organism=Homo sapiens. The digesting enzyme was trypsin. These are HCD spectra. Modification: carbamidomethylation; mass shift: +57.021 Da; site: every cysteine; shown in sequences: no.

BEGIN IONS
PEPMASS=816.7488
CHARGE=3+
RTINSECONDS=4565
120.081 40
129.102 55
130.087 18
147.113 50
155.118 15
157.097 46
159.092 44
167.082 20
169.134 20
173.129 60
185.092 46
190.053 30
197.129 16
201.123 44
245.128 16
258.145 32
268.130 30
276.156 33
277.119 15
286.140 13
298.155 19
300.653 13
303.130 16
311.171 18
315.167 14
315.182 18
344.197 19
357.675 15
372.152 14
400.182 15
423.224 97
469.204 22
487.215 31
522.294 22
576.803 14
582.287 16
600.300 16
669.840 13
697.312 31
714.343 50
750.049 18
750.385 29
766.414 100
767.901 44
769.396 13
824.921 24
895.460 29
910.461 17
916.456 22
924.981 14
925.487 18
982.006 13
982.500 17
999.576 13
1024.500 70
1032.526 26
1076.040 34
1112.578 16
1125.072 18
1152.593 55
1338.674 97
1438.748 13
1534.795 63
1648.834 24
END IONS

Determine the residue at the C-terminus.
Lysine, i.e. K.

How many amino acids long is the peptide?
21 residues long.

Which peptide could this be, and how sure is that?
  LSPSTNSINPVWKEEPFVFEK (probable, 90%)

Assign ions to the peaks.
[(147.113, "y(1)"), (276.156, "y(2)"), (423.224, "y(3)"), (522.294, "y(4)"), (766.414, "y(6)"), (895.460, "y(7)"), (1024.500, "y(8)"), (1152.593, "y(9)"), (576.803, "y(9)^2+"), (1338.674, "y(10)"), (669.840, "y(10)^2+"), (1534.795, "y(12)"), (767.901, "y(12)^2+"), (1648.834, "y(13)"), (824.921, "y(13)^2+"), (924.981, "y(15)^2+"), (982.006, "y(16)^2+"), (1032.526, "y(17)^2+"), (1076.040, "y(18)^2+"), (750.049, "y(19)^3+"), (201.123, "b(2)"), (600.300, "b(6)"), (129.102, "y(1)-H2O"), (130.087, "y(1)-NH3"), (258.145, "y(2)-H2O"), (582.287, "b(6)-H2O"), (173.129, "a(2)"), (157.097, "internal SP-CO"), (167.082, "internal SP-H2O"), (169.134, "internal PV-CO"), (185.092, "internal SP"), (197.129, "internal PV"), (245.128, "internal PF"), (268.130, "internal PST-H2O"), (277.119, "internal FE"), (286.140, "internal PST"), (303.130, "internal STN"), (311.171, "internal NPV"), (315.167, "internal NSI"), (315.182, "internal WK"), (344.197, "internal PFV"), (400.182, "internal PSTN"), (487.215, "internal PSTNS"), (120.081, "Imm-F"), (159.092, "Imm-W"), (750.385, "y(19)^3+ M+1"), (925.487, "y(15)^2+ M+1"), (982.500, "y(16)^2+ M+1")]